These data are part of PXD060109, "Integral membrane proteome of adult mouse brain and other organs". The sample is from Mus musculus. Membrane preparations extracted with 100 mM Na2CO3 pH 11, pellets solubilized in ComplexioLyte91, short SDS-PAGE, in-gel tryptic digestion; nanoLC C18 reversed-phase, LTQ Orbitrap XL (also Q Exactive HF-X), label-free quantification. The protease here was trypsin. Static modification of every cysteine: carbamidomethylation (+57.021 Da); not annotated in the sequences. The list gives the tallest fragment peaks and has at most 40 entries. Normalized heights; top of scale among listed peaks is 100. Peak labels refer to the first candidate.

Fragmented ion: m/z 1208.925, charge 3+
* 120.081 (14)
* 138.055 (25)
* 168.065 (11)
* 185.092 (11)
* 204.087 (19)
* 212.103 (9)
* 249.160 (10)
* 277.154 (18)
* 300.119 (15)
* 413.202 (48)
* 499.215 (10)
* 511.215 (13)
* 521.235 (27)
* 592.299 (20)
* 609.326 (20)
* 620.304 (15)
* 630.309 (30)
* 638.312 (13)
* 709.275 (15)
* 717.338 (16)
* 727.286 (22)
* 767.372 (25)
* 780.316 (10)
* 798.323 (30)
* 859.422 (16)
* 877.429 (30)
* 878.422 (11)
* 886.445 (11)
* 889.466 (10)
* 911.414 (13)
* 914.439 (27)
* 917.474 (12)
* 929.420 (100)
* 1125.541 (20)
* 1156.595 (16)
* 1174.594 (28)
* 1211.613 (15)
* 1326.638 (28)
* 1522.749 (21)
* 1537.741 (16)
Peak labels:
ion	m/z
y6	630.309
y7 +S	717.338
y9 +PD	929.420
y11 +PV	1125.541
y15	1537.741
b2 +YL	277.154
b5 +LSD	592.299
b8 +PST	877.429
b11 +PLS	1174.594
y9-18	911.414
b8-18	859.422
b11-18	1156.595
a2	249.160
int(PS)	185.092
int(PN)	212.103
int(SDP)	300.119
int(LSDP)	413.202
int(PNSEA)	499.215
int(PDSPN)	511.215
int(PPGPGD)	521.235
int(PSLDPV)	609.326
imm. F	120.081
Top hit: YLLSDPSTPLSPPGPGDVFFPSLDPVPDSPNSEAI [90%]
Molecular formula: C166H246N36O55 | Calculated monoisotopic mass: 3623.7559 Da | Matched intensity: 61% | Bonds covered: 9 of 34